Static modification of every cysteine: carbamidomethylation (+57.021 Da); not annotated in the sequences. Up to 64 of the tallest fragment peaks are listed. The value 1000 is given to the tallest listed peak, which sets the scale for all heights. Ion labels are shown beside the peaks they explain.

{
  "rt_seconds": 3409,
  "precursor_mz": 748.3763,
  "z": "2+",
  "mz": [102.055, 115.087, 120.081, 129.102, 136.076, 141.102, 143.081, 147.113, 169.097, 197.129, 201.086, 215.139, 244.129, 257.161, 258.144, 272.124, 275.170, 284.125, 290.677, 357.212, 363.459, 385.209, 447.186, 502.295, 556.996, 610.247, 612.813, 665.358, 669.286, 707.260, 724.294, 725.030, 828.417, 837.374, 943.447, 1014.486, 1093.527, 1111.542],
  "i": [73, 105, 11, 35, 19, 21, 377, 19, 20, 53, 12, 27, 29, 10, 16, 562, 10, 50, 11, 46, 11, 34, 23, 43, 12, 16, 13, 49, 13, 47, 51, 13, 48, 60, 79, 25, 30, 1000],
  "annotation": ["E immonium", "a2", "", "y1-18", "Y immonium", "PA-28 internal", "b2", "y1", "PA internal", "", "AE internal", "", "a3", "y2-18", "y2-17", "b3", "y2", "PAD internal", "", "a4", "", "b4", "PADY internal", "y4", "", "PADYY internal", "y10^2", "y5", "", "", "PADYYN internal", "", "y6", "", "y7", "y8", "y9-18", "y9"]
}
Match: AAEIPADYYNIQK [0.99]
Mods: none
Precursor error: +1.7 ppm
Matched intensity: 92%
Backbone bonds with an ion: 10 of 12
Source protein: Armadillo repeat-containing protein gudu (gudu, Q9VM21)
Location: 60-72
Species: Drosophila melanogaster
Neutral mass: 1494.738 Da
Order taken from the database: N10-I11

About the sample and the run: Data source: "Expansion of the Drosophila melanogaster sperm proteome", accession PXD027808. The sample under study is from Drosophila melanogaster. Proteomic analysis of sperm isolated from seminal vesicles of Drosophila melanogaster males to expand the sperm proteome. Sperm came from 7-day-old virgin and mated males, about 300 males pooled per replicate, with two biological replicates per condition planned. Proteolysis was carried out with trypsin. Run on Q Exactive.